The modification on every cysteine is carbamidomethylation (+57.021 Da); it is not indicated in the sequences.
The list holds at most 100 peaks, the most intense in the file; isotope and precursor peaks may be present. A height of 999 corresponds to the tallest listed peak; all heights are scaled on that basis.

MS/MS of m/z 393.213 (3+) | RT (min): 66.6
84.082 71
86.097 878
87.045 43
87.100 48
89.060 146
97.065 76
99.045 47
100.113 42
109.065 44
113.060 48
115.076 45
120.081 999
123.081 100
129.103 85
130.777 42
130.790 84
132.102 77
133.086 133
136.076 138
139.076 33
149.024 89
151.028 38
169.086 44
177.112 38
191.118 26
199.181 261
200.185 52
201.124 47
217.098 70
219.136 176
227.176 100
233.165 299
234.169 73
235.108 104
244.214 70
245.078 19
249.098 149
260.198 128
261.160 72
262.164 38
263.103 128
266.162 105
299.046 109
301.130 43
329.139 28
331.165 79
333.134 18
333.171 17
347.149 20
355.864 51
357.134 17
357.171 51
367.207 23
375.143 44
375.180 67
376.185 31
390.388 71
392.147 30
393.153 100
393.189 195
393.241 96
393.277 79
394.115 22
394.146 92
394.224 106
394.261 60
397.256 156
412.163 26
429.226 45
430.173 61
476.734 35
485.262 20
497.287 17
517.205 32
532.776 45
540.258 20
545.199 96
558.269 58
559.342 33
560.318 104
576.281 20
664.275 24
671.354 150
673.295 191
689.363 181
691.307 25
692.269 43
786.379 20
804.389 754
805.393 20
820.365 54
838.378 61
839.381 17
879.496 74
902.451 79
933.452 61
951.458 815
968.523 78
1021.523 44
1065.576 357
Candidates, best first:
* LLFDEYHKL [high]
Mods: none
Elemental formula: C57H84N12O15
Bonds covered: 8 of 8
Protein match: Maternal embryonic leucine zipper kinase (MELK, Q14680)
Organism: Homo sapiens
Fragment assignments:
| m/z | ion |
|---|---|
| 84.082 | imm. K-NH3 |
| 86.097 | imm. L/I |
| 87.100 | imm. L/I+i |
| 120.081 | imm. F |
| 132.102 | y1 |
| 136.076 | imm. Y |
| 199.181 | a2 |
| 200.185 | a2+i |
| 227.176 | b2 |
| 233.165 | int LF-CO |
| 234.169 | int LF-CO+i |
| 235.108 | int FD-CO |
| 245.078 | int DE |
| 260.198 | y2 |
| 261.160 | int LF |
| 263.103 | int FD |
| 266.162 | int HK |
| 301.130 | int YH |
| 376.185 | int LFD |
| 392.147 | int FDE |
| 397.256 | y3 |
| 412.163 | int EYH-H2O |
| 429.226 | int YHK |
| 430.173 | int EYH |
| 532.776 | y8(2+) |
| 545.199 | int DEYH |
| 558.269 | int EYHK |
| 560.318 | y4 |
| 671.354 | y5-H2O |
| 689.363 | y5 |
| 786.379 | y6-H2O |
| 804.389 | y6 |
| 805.393 | y6+i |
| 933.452 | y7-H2O |
| 951.458 | y7 |

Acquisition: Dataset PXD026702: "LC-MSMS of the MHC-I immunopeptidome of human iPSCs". Origin (species): Homo sapiens. Experimental condition: strain: Fibro-iPSC; material: cells; treatment: interferon gamma; dose: 40 ng/mL; time: 72 hours; extract: MHC class I immunoprecipitation (W6/32). Sample preparation did not include digestion with a protease. Spectra were acquired on Q Exactive HF.